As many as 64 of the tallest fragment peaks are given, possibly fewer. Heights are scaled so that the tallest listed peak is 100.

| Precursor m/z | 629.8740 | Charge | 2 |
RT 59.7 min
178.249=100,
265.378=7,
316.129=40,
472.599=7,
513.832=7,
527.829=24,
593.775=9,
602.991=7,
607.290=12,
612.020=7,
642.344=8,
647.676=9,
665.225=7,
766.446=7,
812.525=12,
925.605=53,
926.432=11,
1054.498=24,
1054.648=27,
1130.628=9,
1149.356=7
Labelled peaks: 1130.628 = y9; 812.525 = b7; 925.605 = b8 +I; 1054.648 = b9 +E; 527.829 = b9++; 316.129 = y2-H2O
Peptide: KVLKETLIEW
Estimated confidence: 0.90
Modified residues: none; Formula: C60H99N13O16; Calculated mass: 1257.7333 Da; Mass error: +0.1 ppm; Share of listed intensity explained: 42%

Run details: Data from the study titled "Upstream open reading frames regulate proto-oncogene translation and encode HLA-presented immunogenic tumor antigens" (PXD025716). The sample under study is from Homo sapiens. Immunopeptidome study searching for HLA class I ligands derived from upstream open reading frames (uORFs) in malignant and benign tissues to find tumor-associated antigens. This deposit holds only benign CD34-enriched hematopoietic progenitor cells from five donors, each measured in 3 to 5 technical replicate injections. The sample: material: CD34-enriched hematopoietic progenitor cells from mobilized blood; clinical group: benign (no hematological malignancy); extract: HLA class I peptides (W6/32 immunoaffinity); method: nano-LC-MS/MS, Orbitrap Fusion Lumos, CID, positive. No enzymatic digestion preceded the measurement of these peptides. Fragmentation technique: CID.